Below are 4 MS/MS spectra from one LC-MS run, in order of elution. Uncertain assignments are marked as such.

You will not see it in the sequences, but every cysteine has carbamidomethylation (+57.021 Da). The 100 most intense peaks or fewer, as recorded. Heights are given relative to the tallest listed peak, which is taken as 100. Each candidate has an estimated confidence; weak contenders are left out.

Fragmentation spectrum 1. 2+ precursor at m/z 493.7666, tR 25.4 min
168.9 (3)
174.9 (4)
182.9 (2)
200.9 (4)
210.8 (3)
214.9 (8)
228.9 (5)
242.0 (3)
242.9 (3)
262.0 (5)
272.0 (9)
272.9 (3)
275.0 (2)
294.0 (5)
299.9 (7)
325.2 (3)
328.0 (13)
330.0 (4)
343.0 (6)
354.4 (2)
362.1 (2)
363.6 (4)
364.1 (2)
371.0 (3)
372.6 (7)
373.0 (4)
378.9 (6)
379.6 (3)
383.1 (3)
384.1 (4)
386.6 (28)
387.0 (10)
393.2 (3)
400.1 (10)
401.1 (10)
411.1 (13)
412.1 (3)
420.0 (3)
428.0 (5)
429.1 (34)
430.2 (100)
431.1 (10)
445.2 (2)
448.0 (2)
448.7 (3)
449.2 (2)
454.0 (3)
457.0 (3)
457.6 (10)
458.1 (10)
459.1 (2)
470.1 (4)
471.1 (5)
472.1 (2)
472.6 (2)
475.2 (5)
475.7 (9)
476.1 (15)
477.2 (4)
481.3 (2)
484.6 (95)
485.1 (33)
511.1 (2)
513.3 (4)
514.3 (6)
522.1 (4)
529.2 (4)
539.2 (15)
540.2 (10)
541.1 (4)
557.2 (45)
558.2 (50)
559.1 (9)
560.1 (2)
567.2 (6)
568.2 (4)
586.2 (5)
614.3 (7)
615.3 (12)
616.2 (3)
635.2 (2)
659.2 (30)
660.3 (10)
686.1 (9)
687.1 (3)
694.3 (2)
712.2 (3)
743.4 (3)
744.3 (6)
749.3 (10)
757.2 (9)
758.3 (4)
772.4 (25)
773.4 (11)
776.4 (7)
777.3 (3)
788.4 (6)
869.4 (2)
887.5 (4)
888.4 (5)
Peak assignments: 262.0 (y2 +SR) | 430.2 (y4 +PA) | 558.2 (y5 +Q) | 659.2 (y6 +T) | 772.4 (y7 +L) | 386.6 (y7^2+) | 214.9 (b2 +VD) | 328.0 (b3 +L) | 429.1 (b4 +T) | 557.2 (b5 +Q) | 869.4 (y8-H2O) | 411.1 (b4-H2O) | 539.2 (b5-H2O) | 401.1 (a4) | 484.6 (parent-H2O^2+) | 431.1 (y4 isotope) | 559.1 (y5 isotope) | 660.3 (y6 isotope) | 773.4 (y7 isotope)
Potential peptides: {"VDLTQPASR": 0.95}
Neutral mass: 985.519 Da

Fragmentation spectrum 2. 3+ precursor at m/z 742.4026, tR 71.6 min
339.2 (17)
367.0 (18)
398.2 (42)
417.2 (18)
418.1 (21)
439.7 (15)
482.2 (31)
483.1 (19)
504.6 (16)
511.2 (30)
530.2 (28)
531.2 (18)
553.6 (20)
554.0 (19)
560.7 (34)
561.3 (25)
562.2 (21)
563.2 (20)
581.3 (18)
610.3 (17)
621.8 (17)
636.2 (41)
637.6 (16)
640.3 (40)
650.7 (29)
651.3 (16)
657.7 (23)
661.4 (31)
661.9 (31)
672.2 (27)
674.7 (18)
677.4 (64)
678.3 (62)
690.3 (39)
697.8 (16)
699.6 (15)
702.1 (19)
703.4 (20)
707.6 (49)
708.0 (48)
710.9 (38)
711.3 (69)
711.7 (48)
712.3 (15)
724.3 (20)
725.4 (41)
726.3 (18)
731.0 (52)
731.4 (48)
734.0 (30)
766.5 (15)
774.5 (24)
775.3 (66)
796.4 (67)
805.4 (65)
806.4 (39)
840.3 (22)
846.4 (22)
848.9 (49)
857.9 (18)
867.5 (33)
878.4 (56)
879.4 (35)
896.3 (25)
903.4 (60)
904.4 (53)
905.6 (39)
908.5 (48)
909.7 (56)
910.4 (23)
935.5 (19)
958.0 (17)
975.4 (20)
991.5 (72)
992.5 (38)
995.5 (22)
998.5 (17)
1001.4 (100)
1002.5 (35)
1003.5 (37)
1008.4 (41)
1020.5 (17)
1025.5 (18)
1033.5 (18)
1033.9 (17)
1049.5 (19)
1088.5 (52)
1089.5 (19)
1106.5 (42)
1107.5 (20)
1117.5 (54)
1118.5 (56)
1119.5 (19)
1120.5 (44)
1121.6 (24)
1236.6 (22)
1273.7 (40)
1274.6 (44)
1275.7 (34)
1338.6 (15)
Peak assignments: no assignments
Potential peptides: unidentified
Neutral mass: 2224.186 Da

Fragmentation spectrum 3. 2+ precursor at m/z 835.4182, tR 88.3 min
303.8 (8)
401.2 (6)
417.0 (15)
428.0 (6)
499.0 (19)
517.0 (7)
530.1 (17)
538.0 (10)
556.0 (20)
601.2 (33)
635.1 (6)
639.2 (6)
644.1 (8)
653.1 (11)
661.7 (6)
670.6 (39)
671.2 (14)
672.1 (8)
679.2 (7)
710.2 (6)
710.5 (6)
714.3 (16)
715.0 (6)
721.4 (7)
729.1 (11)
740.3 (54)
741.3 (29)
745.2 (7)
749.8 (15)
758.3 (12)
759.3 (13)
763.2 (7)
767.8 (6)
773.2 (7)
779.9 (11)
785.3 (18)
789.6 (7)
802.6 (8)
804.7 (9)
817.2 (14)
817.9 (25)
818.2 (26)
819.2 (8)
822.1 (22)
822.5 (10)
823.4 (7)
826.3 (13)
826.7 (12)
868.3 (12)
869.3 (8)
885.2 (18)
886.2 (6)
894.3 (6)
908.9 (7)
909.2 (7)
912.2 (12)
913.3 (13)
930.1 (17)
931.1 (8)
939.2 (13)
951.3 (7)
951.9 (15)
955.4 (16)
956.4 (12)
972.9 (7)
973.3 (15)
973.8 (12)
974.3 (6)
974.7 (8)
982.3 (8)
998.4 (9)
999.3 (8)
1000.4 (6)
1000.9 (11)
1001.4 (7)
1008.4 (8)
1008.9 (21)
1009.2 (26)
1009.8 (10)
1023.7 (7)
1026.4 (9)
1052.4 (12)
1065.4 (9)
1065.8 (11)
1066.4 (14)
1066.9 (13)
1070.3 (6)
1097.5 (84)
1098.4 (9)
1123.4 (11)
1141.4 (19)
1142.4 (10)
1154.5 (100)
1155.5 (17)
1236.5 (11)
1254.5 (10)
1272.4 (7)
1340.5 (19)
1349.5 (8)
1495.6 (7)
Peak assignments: 401.2 (y3 +ILR) | 740.3 (y6 +PEL) | 868.3 (y7 +Q) | 955.4 (y8 +S) | 1026.4 (y9 +A) | 1141.4 (y10 +D) | 1272.4 (y11 +M) | 710.2 (y12^2+ +F) | 644.1 (b5) | 715.0 (b6 +A) | 930.1 (b8 +SQ) | 1495.6 (b13) | 1008.4 (y9-H2O) | 1123.4 (y10-H2O) | 1254.5 (y11-H2O) | 912.2 (b8-H2O) | 1009.2 (b9-H2O) | 826.3 (parent-H2O^2+) | 741.3 (y6 isotope) | 869.3 (y7 isotope) | 931.1 (b8 isotope) | 956.4 (y8 isotope) | 1142.4 (y10 isotope)
Potential peptides: {"YSFMDASQPELILR": 0.90}
Neutral mass: 1668.822 Da

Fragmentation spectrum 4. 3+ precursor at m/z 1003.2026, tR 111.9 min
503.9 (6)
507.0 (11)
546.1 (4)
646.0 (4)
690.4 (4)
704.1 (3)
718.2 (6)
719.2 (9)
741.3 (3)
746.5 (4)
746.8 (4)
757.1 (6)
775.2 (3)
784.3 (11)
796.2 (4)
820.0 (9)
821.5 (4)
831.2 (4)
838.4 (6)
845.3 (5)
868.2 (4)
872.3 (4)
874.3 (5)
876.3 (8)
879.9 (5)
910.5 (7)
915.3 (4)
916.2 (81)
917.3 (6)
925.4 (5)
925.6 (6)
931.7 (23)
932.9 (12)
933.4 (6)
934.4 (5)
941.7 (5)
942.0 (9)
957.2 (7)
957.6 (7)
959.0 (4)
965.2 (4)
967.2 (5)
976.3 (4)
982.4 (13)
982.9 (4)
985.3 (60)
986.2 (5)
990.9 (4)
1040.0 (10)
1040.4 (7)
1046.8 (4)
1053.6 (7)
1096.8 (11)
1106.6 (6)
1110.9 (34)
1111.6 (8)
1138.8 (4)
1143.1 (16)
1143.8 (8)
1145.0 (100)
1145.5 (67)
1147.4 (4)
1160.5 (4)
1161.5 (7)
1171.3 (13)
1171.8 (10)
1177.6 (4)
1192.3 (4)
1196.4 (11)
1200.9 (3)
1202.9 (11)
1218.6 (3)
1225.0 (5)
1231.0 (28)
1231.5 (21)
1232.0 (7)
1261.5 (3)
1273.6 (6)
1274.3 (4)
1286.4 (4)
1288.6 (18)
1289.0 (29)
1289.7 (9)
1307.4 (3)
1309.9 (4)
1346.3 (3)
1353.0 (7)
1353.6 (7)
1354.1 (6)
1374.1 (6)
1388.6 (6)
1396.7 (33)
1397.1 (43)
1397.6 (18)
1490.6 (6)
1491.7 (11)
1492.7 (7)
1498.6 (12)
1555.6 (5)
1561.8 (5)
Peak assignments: no assignments
Potential peptides: unidentified
Neutral mass: 3006.586 Da

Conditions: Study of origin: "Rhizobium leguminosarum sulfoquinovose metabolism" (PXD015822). Species of origin: Rhizobium cf. leguminosarum. The study examines how Rhizobium leguminosarum metabolises sulfoquinovose by comparing whole-cell proteomes of cultures grown with and without sulfoquinovose. Five biological replicates per growth condition were analysed by label-free quantification. Experimental condition: material: whole cell lysate; treatment: sulfoquinovose. Proteins were cut into peptides with trypsin. MS/MS on LTQ Orbitrap Elite, fragmentation by CID. Fragment m/z values are accurate only to about 0.5.